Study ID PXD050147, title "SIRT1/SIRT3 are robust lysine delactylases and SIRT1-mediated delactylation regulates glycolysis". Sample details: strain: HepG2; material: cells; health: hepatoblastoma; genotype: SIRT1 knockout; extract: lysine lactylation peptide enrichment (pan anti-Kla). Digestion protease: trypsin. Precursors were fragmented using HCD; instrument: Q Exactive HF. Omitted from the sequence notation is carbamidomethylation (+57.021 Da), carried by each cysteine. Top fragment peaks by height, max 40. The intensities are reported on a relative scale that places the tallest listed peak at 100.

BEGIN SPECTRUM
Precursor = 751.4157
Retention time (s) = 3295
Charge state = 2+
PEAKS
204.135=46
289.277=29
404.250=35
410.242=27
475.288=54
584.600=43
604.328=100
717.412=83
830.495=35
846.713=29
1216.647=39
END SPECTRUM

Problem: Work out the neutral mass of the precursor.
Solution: The value is 1500.817 Da, the product of (m/z − 1.00728) and 2.

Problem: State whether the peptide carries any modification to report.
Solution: Yes. Reportable: lactylation on K12.

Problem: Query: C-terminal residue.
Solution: The residue is lysine (K).

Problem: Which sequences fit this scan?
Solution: SVVGSNQLIEAK[+72.0211]GK
Posterior probability: 85%

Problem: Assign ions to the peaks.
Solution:
mz,ion
204.135,y2
404.250,y3
475.288,y4
604.328,y5
717.412,y6
830.495,y7
1216.647,y11

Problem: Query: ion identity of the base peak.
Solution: The peak at m/z 604.328 belongs to y5, i.e. the last 5 residues (EAKGK), charge 1+.